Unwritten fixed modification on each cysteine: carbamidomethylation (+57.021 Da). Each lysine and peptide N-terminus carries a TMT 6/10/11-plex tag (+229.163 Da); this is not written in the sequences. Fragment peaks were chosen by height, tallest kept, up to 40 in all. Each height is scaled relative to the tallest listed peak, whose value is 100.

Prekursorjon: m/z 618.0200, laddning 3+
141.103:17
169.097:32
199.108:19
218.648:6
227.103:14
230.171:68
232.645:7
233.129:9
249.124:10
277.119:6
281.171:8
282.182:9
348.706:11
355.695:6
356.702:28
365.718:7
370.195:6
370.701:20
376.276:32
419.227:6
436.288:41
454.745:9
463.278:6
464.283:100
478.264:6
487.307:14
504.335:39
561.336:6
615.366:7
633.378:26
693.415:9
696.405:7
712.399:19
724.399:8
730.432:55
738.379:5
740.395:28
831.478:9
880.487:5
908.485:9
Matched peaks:
230.171  whole tag
282.182  int PAL
365.718  y4(2+)
376.276  y1
487.307  y2-NH3
504.335  y2
615.366  y3-H2O
633.378  y3
730.432  y4
831.478  y5
Putative IDs:
* SYPYPALTPEQK [90%]
PTMs: only the fixed ones
Molecular formula: C81[13C]8H136N16[15N]2O24
Calculated mass: 1851.0184 Da
Precursor mass error: +10.7 ppm
Explained intensity: 37%
Bond coverage: 5 of 11
From protein: Fructose-bisphosphate aldolase (Aldoart2, A6ZI47)
Location: 2-13
Species: Mus musculus
Order taken from the database: S1-L7

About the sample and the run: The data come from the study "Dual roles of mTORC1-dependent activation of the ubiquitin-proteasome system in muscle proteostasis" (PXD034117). The sample was taken from Mus musculus. Experimental condition: material: skeletal muscle. Proteins were cut into peptides with trypsin. Source instrument: Q Exactive HF.